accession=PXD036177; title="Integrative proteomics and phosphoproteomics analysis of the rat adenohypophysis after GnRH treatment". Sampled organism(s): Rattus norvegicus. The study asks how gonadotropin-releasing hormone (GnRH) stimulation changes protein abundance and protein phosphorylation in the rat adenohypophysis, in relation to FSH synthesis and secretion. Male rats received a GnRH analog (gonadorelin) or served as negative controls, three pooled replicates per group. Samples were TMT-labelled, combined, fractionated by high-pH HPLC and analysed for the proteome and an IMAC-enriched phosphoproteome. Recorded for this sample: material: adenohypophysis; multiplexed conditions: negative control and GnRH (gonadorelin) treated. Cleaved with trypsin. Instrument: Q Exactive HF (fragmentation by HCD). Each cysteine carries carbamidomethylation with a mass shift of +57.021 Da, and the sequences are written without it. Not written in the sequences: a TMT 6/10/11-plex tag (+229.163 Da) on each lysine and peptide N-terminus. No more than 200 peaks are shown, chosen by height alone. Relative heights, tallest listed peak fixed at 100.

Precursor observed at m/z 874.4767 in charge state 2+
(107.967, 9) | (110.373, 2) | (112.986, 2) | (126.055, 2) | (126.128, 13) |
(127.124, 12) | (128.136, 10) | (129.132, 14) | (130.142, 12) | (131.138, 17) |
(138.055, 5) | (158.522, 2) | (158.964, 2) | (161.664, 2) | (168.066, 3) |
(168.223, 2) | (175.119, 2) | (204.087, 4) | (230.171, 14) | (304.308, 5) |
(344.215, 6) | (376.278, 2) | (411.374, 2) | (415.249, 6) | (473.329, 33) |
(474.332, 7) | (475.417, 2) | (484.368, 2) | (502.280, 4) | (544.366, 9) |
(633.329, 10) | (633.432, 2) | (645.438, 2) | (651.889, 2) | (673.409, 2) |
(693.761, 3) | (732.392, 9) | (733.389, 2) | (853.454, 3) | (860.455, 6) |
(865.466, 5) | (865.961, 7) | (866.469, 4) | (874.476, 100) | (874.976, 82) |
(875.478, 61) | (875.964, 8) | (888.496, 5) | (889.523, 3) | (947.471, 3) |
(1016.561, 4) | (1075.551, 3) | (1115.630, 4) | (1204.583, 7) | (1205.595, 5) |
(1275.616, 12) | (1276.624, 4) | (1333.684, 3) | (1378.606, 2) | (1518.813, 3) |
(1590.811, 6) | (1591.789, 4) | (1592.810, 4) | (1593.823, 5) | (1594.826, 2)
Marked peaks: 376.28 y1 +K, 473.33 y2 +P, 544.37 y3 +A, 673.41 y4 +E, 888.50 y6 +SQ, 1016.56 y7 +Q, 1115.63 y8 +V, 1333.68 y10 +SM, 344.22 b1 +N, 415.25 b2 +A, 502.28 b3 +S, 633.33 b4 +M, 732.39 b5 +V, 860.46 b6 +Q, 947.47 b7 +S, 1075.55 b8 +Q, 1204.58 b9 +E, 1275.62 b10 +A, 865.47 parent-H2O++, 865.96 parent-NH3++, 874.48 parent++, 230.17 whole tag, 126.13 tag reporter, 127.12 tag reporter, 128.14 tag reporter, 129.13 tag reporter, 130.14 tag reporter, 131.14 tag reporter, 474.33 y2 isotope, 866.47 parent-NH3++ isotope, 874.98 parent++ isotope, 875.48 parent++ 2nd isotope, 1205.60 b9 isotope, 1276.62 b10 isotope
Sequence: NASMVQSQEAPK (99%)
Mods: only the fixed ones
Molecular formula: C68[13C]8H128N18[15N]2O24S
Theoretical neutral mass: 1746.9340 Da
Mass error: +2.8 ppm
Protein: Ribosome-binding protein 1 (Rrbp1, F1M853)
Position in protein: 661-672
Organism: Rattus norvegicus
Order taken from the database: none